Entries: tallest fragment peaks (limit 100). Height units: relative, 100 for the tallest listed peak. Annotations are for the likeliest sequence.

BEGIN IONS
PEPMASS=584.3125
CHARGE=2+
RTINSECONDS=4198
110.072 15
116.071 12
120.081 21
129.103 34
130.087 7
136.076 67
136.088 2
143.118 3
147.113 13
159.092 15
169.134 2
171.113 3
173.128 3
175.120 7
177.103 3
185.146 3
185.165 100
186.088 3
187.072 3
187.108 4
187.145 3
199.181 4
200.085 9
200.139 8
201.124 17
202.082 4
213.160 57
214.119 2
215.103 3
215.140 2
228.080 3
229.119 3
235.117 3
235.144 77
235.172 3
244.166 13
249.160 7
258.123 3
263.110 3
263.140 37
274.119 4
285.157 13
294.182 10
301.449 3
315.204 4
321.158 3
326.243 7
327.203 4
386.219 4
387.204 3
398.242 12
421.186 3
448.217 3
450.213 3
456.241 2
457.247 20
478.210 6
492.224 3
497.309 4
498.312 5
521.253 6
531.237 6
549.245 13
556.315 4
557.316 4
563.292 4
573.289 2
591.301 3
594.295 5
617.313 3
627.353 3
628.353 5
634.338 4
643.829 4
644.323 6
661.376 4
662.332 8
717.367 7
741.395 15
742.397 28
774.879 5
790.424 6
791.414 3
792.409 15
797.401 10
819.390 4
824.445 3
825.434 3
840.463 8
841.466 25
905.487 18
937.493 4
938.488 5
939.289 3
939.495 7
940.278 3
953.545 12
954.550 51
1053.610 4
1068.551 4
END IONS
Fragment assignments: y1 = 116.07, F immonium = 120.08, Y immonium = 136.08, W immonium = 159.09, a2 = 235.14, y2 = 244.17, b2 = 263.14, y3 = 315.20, internal WAK = 386.22, internal SFW = 421.19, internal GSFW = 478.21, internal SFWA = 492.22, y6-H2O = 717.37, y7 = 792.41, y8 = 905.49, y9 = 1068.55
Possible identities: {"VYLGSFWAKP": "fair"}

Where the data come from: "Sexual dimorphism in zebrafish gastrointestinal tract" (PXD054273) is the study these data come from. The origin of the sample is Danio rerio. Sample details: material: gastrointestinal tract. Proteins were subjected to digestion with trypsin. Which instrument and fragmentation? Q Exactive HF and HCD.